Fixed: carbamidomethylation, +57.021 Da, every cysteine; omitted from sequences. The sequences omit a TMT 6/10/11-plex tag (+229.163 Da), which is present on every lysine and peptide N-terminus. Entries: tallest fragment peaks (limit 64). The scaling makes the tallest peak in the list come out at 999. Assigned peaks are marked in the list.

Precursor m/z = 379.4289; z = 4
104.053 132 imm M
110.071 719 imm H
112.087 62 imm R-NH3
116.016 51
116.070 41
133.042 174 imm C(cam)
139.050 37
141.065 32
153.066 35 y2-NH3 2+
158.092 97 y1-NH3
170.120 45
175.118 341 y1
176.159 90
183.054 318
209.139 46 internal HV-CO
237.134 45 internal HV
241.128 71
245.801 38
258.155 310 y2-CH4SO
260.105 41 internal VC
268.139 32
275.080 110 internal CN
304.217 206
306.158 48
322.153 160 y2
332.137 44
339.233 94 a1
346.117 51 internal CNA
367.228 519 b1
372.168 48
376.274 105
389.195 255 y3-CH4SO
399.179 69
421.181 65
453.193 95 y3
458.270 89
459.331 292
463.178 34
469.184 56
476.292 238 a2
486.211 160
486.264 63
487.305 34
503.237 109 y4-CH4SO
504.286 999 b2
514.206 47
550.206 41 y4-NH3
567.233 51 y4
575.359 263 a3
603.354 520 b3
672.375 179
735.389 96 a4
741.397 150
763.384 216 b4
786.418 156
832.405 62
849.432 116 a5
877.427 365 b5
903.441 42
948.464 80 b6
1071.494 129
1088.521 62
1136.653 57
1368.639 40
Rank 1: HHVCNANMM(ox)R (0.50); or HHVCNANM(ox)MR (0.50)
Localization is not certain.
Organism: Nematostella vectensis
Observed mass: 1513.686 Da

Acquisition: Species sampled: Nematostella vectensis. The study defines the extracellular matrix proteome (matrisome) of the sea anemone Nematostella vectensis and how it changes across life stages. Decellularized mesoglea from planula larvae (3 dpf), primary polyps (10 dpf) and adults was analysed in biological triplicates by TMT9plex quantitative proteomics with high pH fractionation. Sample details: material: decellularized mesoglea (extracellular matrix). The peptides result from digestion with trypsin. These spectra were measured on Q Exactive.